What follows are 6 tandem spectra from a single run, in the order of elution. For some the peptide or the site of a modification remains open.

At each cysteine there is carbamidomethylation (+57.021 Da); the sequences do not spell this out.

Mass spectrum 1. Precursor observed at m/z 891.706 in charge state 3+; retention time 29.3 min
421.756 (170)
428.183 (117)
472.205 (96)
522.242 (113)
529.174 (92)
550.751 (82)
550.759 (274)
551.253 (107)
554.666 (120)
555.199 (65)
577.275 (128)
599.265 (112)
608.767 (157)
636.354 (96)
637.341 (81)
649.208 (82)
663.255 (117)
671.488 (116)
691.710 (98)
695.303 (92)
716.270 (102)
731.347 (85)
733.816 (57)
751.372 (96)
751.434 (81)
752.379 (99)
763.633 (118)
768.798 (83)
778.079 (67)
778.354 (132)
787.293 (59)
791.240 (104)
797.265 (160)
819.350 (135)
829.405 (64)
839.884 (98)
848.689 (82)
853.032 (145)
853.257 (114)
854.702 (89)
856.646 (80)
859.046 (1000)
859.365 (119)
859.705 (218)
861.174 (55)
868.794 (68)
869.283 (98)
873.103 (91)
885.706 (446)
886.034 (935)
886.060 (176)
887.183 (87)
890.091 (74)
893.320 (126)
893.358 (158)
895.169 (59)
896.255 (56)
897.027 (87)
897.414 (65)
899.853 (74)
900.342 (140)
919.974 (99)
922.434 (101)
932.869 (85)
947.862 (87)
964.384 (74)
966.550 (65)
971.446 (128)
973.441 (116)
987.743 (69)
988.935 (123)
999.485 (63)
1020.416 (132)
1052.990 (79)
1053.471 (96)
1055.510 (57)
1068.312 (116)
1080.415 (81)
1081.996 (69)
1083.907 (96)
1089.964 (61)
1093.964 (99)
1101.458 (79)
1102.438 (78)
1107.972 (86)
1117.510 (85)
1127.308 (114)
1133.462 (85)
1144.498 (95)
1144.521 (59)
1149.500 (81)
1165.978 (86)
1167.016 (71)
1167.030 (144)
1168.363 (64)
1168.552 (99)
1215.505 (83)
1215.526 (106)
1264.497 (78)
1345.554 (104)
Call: ENVEY(+79.97)IEREESDGEYDEFGRK
Posterior probability: 75%
Not ruled out: ENVEYIEREES(+79.97)DGEYDEFGRK - 15%
Localization is not certain.
Assigned peaks (first sequence):
m/z 636.35: y5
m/z 751.37: y6 +D
m/z 522.24: y8 2+ +EY
m/z 550.75: y9 2+ +G
m/z 1215.53: y10 +D
m/z 1101.46: y17 2+
m/z 1165.98: y18 2+ +E
m/z 1215.51: y19 2+ +V
m/z 848.69: y20 3+ +N
m/z 472.21: b4
m/z 787.29: b12 2+
m/z 1083.91: b17 2+
m/z 897.41: y7-NH3
m/z 599.27: y10-H2O 2+
m/z 859.05: precursor-H3PO4 3+
m/z 885.71: precursor-H2O 3+
m/z 886.03: precursor-NH3 3+
m/z 551.25: y9 2+ isotope

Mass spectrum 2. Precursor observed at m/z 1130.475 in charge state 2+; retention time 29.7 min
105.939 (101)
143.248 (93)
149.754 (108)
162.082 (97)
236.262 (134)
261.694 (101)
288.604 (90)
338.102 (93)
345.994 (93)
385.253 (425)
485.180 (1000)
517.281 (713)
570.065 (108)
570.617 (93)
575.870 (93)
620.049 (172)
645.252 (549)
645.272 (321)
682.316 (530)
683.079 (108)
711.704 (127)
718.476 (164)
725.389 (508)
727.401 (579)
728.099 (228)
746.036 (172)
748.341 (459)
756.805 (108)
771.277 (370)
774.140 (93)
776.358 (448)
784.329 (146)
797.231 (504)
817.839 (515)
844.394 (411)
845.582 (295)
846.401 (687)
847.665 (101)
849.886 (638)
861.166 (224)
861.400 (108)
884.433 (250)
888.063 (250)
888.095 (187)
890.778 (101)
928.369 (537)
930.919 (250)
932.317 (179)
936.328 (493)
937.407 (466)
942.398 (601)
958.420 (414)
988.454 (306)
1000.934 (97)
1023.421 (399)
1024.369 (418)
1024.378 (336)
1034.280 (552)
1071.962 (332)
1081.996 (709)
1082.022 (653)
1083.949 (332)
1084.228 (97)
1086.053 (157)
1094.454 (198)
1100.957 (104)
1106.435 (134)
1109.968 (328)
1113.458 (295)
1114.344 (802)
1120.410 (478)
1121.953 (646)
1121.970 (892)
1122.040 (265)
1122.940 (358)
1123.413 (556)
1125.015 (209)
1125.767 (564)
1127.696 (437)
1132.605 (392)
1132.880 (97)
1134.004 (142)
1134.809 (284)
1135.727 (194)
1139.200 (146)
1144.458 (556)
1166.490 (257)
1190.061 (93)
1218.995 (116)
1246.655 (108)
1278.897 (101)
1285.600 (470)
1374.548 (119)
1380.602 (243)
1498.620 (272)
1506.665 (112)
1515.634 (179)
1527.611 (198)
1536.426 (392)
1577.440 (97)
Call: QY(+79.97)LPGNEQGVACSGSDPSWK
Posterior probability: 90%
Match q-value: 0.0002
Assigned peaks:
m/z 517.28: y4
m/z 776.36: y7 +GSD
m/z 1023.42: y9 +CS
m/z 1094.45: y10 +A
m/z 485.18: b3 +QY(+79.97)L
m/z 1166.49: b10
m/z 1121.95: precursor-NH3 2+

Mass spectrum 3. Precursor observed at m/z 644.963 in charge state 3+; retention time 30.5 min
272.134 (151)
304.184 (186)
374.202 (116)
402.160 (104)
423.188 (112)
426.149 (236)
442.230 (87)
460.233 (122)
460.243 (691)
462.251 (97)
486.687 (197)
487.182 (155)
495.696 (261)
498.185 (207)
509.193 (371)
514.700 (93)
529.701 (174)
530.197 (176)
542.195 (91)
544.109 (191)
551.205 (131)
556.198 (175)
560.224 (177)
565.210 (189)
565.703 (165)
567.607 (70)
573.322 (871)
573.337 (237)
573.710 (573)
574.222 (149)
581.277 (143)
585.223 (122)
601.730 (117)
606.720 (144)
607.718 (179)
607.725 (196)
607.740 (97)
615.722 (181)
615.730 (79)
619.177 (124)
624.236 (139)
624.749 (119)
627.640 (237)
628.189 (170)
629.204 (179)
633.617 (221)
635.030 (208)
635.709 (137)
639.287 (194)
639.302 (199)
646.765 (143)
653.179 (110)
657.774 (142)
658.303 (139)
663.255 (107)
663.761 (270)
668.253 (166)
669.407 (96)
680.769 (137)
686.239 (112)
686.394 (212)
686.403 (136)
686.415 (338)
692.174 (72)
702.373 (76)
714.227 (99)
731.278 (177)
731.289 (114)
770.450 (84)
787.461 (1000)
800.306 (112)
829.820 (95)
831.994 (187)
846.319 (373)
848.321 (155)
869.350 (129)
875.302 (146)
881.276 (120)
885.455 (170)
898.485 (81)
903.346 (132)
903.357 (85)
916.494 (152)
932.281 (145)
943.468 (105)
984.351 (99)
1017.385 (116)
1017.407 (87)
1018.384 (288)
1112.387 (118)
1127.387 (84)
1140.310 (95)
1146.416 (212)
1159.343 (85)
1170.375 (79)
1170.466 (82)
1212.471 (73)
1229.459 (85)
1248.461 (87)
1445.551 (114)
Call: FRSPY(+79.97)DGNETLLSPEK
Posterior probability: 99%
Assigned peaks:
m/z 460.24: y4
m/z 573.32: y5 +L
m/z 686.40: y6 +L
m/z 787.46: y7 +T
m/z 916.49: y8 +E
m/z 731.29: b5
m/z 846.32: b6 +D
m/z 903.35: b7 +G
m/z 1017.39: b8 +N
m/z 509.19: b8 2+
m/z 1146.42: b9 +E
m/z 573.71: b9 2+
m/z 624.24: b10 2+ +T
m/z 680.77: b11 2+ +L
m/z 442.23: y4-H2O
m/z 898.49: y8-H2O
m/z 565.21: b9-NH3 2+
m/z 1229.46: b10-H2O
m/z 615.73: b10-NH3 2+
m/z 639.29: precursor-NH3 3+
m/z 402.16: internal-GNET

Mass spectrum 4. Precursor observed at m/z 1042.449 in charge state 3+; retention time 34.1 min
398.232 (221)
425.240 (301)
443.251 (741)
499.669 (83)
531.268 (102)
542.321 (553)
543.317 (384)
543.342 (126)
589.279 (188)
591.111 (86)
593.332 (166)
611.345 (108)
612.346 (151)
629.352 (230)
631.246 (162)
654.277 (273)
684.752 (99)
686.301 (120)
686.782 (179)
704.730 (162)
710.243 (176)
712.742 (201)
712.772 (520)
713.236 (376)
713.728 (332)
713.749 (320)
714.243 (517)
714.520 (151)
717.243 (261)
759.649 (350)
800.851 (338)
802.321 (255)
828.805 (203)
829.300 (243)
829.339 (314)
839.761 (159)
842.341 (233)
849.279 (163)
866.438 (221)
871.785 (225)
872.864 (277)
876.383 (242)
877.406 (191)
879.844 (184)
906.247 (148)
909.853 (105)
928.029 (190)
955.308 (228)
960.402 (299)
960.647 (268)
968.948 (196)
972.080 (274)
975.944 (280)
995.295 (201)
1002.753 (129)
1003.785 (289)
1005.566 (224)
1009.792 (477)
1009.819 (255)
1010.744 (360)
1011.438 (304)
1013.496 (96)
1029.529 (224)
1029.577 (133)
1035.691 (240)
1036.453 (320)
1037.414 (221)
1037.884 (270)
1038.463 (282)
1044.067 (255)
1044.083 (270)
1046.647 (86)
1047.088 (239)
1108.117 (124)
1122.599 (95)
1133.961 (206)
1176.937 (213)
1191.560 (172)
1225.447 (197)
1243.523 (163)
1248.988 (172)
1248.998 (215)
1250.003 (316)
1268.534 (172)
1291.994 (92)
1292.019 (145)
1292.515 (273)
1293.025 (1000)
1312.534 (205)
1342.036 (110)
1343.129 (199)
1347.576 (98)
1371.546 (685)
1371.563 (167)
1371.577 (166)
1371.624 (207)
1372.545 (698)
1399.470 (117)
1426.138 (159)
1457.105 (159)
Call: TLEVVSPSQSVTGSAGHTPYY(+79.97)QS(+79.97)PTDEK
Posterior probability: 20%
Not ruled out: TLEVVSPSQSVTGSAGHTPY(+79.97)YQS(+79.97)PTDEK - 10%; TLEVVSPSQSVTGSAGHT(+79.97)PYYQS(+79.97)PTDEK - 10%
Localization is not certain.
Assigned peaks (first sequence):
m/z 589.28: y5
m/z 1249.00: y22 2+
m/z 1292.52: y23 2+ +S
m/z 1342.04: y24 2+ +V
m/z 443.25: b4
m/z 542.32: b5 +V
m/z 629.35: b6 +S
m/z 1243.52: y23-H3PO4 2+
m/z 425.24: b4-H2O
m/z 611.35: b6-H2O
m/z 1009.79: precursor-H3PO4 3+
m/z 1036.45: precursor-H2O 3+

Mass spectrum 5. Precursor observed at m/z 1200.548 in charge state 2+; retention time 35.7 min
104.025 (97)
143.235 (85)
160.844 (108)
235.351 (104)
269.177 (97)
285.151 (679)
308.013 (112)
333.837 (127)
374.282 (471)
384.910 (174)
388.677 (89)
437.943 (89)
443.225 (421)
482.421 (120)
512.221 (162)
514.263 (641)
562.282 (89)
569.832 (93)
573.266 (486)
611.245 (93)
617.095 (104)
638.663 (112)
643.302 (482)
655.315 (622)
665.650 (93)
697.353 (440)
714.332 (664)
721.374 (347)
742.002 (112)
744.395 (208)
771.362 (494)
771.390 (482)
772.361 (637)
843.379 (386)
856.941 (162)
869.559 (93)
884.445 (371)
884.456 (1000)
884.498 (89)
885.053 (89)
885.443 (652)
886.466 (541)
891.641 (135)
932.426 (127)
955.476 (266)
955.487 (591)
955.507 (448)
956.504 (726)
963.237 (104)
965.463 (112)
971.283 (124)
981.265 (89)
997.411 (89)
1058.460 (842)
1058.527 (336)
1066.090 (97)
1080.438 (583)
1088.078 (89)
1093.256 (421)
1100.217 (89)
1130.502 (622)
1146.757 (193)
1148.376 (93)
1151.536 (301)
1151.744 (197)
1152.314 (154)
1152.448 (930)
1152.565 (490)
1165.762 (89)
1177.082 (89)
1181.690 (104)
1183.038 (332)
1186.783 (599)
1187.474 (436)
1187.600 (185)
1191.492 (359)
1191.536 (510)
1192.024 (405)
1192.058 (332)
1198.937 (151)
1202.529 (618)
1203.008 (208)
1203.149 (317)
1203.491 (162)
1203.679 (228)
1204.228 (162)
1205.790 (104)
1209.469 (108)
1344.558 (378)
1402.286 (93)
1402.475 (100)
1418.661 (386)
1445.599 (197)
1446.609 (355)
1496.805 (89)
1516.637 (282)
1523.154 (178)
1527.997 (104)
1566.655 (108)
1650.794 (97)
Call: AAAASAAEAGIATTGTEDS(+79.97)DDALLK
Posterior probability: 80%
Not ruled out: AAAASAAEAGIATTGT(+79.97)EDSDDALLK - 5%
Localization is not certain.
Assigned peaks (first sequence):
m/z 1344.56: y12
m/z 1445.60: y13 +T
m/z 1516.64: y14 +A
m/z 1058.46: y21 2+
m/z 285.15: b4
m/z 443.23: b6 +SA
m/z 514.26: b7 +A
m/z 643.30: b8 +E
m/z 714.33: b9 +A
m/z 771.36: b10 +G
m/z 884.45: b11 +I
m/z 955.49: b12 +A
m/z 1418.66: y14-H3PO4
m/z 1151.54: precursor-H3PO4 2+
m/z 1191.54: precursor-H2O 2+
m/z 1192.02: precursor-NH3 2+

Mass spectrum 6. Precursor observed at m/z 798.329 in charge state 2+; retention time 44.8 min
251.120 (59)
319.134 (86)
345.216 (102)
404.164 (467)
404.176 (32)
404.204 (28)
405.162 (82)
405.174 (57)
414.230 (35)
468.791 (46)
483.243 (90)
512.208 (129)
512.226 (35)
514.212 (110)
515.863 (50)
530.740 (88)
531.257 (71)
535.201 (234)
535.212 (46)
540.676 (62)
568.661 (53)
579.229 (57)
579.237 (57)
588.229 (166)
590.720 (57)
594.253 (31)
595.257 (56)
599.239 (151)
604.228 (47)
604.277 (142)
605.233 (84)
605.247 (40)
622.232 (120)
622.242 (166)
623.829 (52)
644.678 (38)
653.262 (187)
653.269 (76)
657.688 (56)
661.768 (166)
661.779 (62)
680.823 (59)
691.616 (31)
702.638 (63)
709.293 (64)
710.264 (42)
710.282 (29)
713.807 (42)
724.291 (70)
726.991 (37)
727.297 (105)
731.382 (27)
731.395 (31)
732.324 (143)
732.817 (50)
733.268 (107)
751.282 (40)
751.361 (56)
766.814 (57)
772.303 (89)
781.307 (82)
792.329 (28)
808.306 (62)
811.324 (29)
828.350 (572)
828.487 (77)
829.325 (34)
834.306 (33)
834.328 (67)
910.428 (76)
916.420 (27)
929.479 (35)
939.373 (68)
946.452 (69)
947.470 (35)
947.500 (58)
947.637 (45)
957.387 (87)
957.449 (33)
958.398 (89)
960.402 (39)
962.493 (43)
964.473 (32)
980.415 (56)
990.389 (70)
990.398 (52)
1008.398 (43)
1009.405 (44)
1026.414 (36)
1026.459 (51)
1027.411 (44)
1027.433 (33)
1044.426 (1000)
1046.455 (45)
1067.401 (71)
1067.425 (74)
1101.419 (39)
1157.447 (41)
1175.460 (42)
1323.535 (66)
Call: CIFMSETQSS(+79.97)PTK
Posterior probability: 90%
Not ruled out: CIFMSETQSSPT(+79.97)K - 5%
Localization is not certain.
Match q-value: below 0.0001
Assigned peaks (first sequence):
m/z 345.22: y3 +PTK
m/z 512.21: y4 +S(+79.97)
m/z 599.24: y5 +S
m/z 727.30: y6 +Q
m/z 828.35: y7 +T
m/z 957.39: y8 +E
m/z 1044.43: y9 +S
m/z 1175.46: y10 +M
m/z 588.23: y10 2+
m/z 661.77: y11 2+ +F
m/z 414.23: y4-H3PO4
m/z 709.29: y6-H2O
m/z 710.28: y6-NH3
m/z 811.32: y7-NH3
m/z 939.37: y8-H2O
m/z 946.45: y9-H3PO4
m/z 1026.41: y9-H2O
m/z 1027.41: y9-NH3
m/z 1157.45: y10-H2O
m/z 579.23: y10-H2O 2+
m/z 653.26: y11-NH3 2+
m/z 1067.43: b9-NH3
m/z 958.40: y8 isotope

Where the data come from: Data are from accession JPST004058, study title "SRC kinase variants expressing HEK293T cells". Species: Homo sapiens. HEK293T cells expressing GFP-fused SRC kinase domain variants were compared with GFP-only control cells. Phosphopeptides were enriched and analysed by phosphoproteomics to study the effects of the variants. Sample conditions: strain: HEK293T; material: cell lysate; extract: TiO2 phosphopeptide enrichment. Peptides were produced with trypsin as the protease.